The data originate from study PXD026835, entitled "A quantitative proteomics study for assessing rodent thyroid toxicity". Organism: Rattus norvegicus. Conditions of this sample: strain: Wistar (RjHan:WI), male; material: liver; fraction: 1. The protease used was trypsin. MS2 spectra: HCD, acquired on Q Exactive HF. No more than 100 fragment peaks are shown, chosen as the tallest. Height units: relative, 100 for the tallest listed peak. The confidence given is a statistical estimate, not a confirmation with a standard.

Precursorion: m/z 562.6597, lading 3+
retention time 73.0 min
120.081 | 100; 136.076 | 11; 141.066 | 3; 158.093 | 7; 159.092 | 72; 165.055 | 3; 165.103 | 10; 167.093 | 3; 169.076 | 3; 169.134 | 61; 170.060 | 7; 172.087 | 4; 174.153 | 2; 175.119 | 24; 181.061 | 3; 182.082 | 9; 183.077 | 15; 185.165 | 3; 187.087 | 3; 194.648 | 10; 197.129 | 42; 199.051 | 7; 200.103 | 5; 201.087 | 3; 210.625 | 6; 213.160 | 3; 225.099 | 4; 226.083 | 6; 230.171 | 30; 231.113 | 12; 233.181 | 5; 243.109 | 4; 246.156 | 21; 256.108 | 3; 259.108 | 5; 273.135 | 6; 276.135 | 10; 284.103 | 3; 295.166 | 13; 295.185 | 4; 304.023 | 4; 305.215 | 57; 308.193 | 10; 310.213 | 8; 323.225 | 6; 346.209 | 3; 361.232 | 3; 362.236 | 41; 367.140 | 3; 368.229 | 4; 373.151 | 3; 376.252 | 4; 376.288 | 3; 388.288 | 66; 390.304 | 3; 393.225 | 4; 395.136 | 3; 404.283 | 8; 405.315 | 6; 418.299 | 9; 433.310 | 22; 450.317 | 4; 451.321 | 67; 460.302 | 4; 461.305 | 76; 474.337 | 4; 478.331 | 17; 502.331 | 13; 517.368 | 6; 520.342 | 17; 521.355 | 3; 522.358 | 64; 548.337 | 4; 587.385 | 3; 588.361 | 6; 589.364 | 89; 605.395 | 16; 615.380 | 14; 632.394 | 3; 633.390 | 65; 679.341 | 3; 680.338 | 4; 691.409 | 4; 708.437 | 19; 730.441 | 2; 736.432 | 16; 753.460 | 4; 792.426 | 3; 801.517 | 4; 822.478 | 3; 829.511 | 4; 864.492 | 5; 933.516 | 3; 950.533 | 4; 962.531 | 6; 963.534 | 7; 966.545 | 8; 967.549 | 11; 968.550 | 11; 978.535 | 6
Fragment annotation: Imm-F = 120.081, Imm-W = 159.092, internal-QN = 243.109, internal-QF = 276.135, tag ion = 305.215, y3-NH3^2 = 346.209, b1 = 362.236, a2 = 433.310, y1 = 451.321, b2 = 461.305, y2 = 522.358, b3 = 589.364, y3-NH3 = 691.409, y3 = 708.437, b4 = 736.432, y4 = 822.478, b5 = 864.492, y5-NH3 = 933.516, y5 = 950.533, b6 = 978.535
Suggested sequence: [+304.2071]-GVQFQNWAK[+304.2071] (0.99)
PTMs: a TMTpro tag on the N-terminus and a TMTpro tag on K9 | Elemental formula: C66[13C]14H122N16[15N]4O19 | Theoretical neutral mass: 1684.9546 Da | Cleavages seen: 8 of 8 | From protein: L-gulonolactone oxidase (Gulo, P10867) | Protein positions: 7-15 | Observed mass: 1684.957 Da | Residues the ladder does not order: none